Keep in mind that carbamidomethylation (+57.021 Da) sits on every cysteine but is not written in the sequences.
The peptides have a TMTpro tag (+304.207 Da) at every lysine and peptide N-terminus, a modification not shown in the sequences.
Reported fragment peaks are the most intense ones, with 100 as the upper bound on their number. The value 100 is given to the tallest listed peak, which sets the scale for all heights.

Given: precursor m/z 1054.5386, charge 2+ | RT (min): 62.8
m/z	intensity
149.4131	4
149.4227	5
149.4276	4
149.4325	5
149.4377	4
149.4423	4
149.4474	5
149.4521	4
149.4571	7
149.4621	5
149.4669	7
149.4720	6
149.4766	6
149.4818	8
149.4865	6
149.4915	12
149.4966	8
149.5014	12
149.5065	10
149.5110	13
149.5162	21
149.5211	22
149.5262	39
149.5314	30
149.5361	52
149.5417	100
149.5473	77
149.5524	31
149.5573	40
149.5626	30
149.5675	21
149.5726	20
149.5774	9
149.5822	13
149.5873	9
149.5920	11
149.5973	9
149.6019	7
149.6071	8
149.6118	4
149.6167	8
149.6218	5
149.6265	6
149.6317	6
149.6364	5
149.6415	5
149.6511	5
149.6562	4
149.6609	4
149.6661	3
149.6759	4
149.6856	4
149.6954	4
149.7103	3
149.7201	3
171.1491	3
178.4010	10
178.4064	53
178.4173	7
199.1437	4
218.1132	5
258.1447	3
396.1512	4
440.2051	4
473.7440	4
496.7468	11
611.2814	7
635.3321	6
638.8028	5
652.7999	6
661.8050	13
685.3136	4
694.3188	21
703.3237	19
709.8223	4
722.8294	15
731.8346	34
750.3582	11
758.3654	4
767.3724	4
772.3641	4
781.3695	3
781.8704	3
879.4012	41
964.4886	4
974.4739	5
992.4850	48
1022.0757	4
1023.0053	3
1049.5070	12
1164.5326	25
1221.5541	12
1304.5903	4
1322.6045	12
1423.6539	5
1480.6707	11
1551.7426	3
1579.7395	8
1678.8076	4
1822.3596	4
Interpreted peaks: y3 at 218.1132, b3 at 635.3321, b4 at 750.3582, b5 at 879.4012, b6 at 992.4850, b7 at 1049.5070, b8 at 1164.5326, b9 at 1221.5541, b10 at 1322.6045, b11 at 1423.6539, b12 at 1480.6707, b13 at 1579.7395, b14 at 1678.8076, b6-H2O at 974.4739, b10-H2O at 1304.5903, a6 at 964.4886, a13 at 1551.7426
Ranked matches:
- SQDDEIGDGTTGVVVLAGA [99%]
Modifications: only the fixed ones; Chemical formula: C82[13C]7H147N21[15N]2O35; Theoretical neutral mass: 2107.0605 Da; Precursor error: +1.0 ppm; Share of listed intensity explained: 18%; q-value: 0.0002; Protein match: T-complex protein 1 subunit epsilon (CCT5, P48643); Location: 97-115; Species: Homo sapiens; Cleavage: one end was not made by the enzyme; Order not fixed by the main ion series: S1-D3, V15-L16, A17-A19

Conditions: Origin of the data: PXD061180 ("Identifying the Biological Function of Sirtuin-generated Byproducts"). This one is from Homo sapiens. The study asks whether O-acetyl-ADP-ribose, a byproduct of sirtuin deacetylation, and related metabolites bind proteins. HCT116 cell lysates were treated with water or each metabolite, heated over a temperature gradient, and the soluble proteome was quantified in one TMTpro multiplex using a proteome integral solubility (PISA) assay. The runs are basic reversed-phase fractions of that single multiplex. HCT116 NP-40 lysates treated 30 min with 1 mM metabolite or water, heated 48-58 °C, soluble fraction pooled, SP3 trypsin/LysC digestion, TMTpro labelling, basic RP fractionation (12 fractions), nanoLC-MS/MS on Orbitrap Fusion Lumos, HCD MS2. The sample: strain: HCT116; material: cell lysate; extract: soluble fraction after 48-58 °C heat gradient; multiplexed treatments: water control, O-acetyl-ADP-ribose, ADP-ribose, nicotinamide, NAD, AMP (1 mM each). For digestion, trypsin was used. Note that the data were acquired on Orbitrap Fusion Lumos with HCD fragmentation.